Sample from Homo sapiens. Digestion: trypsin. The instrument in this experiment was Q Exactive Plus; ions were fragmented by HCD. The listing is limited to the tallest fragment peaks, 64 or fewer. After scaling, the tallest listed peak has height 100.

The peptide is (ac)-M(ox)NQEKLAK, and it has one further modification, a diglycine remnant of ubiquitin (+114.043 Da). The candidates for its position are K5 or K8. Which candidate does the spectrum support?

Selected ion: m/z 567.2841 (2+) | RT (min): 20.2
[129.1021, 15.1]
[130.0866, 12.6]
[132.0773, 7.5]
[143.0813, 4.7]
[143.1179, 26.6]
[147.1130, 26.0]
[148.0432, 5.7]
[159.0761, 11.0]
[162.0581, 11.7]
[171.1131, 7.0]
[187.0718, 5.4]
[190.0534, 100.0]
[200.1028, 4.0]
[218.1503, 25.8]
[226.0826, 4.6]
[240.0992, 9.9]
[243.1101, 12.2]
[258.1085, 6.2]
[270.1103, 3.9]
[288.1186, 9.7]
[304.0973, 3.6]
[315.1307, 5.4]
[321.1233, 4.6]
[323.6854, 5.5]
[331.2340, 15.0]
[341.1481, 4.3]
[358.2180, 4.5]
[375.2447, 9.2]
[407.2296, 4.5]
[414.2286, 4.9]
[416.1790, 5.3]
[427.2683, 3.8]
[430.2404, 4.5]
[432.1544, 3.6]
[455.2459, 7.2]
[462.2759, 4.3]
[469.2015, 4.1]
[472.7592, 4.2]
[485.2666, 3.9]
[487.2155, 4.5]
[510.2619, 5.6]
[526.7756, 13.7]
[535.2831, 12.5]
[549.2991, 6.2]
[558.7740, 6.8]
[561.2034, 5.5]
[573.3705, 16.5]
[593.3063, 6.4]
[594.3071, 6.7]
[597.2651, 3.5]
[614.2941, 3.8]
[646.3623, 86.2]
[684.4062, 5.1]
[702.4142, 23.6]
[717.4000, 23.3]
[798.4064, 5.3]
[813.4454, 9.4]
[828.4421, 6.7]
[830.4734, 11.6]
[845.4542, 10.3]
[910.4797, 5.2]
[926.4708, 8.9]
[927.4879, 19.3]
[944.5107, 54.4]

Judged by y1 at 147.1130, y2 at 218.1503 and y3 at 331.2340, the fit is to K5 and not to K8. The site turns out to be K5: (ac)-M(ox)NQEK(gg)LAK.

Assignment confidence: almost certain
Labelled peaks:
y1-H2O: 129.1021
y1-NH3: 130.0866
y1: 147.1130
a1: 162.0581
b1: 190.0534
y2: 218.1503
b2-CH4SO: 240.0992
int. NQ: 243.1101
int. QE: 258.1085
b2: 304.0973
y3: 331.2340
y6-NH3²⁺: 407.2296
int. K(gg)LA: 427.2683
b3: 432.1544
y7²⁺: 472.7592
parent-CH4SO²⁺: 535.2831
parent-NH3²⁺: 558.7740
b4: 561.2034
y4: 573.3705
y5-H2O: 684.4062
y5: 702.4142
y6-NH3: 813.4454
y6: 830.4734
y7-NH3: 927.4879
y7: 944.5107